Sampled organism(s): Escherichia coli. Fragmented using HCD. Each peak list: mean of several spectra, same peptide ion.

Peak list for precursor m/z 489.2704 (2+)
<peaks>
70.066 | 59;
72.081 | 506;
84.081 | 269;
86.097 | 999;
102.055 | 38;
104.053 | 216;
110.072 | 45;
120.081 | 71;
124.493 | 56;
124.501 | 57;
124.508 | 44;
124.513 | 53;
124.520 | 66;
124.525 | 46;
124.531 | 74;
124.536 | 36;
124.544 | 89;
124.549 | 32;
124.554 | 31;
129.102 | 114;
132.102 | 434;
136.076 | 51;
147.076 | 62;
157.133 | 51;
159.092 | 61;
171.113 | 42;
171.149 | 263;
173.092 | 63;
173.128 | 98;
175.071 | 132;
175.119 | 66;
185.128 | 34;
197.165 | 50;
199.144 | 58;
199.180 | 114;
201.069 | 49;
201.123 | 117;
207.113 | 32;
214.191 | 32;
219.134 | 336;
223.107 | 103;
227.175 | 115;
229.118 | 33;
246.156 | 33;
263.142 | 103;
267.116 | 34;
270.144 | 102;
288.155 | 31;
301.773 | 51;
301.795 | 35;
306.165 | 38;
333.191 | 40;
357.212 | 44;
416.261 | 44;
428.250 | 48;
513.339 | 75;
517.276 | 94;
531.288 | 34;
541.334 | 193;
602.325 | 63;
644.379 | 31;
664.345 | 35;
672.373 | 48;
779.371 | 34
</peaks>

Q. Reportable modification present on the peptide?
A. No, there is none to report.

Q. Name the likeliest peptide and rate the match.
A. KIDAIMSSL [confident, 99%]

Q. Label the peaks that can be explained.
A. 86.097 (imm(L/I)), 132.102 (y(1)), 219.134 (y(2)), 84.081 (imm(K-NH3)), 104.053 (imm(M)), 541.334 (b(5)), 201.123 (y(2)-H2O), 513.339 (a(5)), 428.250 (b(4)), 672.373 (b(6)), 357.212 (b(3)), 306.165 (y(3)), 214.191 (a(2)), 288.155 (y(3)-H2O), 644.379 (a(6))

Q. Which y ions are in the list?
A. y1, y2 and y3.

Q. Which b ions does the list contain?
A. b3, b4, b5 and b6.